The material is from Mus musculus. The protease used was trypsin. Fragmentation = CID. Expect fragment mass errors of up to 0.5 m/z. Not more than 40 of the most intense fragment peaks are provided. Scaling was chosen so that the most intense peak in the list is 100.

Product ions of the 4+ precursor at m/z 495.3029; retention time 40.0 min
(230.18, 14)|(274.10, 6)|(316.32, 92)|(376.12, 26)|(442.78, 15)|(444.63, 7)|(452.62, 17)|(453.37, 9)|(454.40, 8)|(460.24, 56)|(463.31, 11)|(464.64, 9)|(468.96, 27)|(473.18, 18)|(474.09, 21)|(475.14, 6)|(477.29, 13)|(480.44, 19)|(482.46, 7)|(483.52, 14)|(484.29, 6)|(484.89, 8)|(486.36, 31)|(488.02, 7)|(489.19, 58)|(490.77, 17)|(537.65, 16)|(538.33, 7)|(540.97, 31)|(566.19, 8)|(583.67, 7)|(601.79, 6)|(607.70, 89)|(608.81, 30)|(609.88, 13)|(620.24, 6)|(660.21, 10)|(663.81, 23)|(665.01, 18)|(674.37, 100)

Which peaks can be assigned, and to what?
{"376.12": "y1 +K[TMT6plex]", "316.32": "y3^2+ +VR", "674.37": "b9^2+"}

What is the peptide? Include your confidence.
[TMT6plex]-K[TMT6plex]GSTLEGSEVRK[TMT6plex], probability 0.99

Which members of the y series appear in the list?
y1 and y3.

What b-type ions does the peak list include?
b9.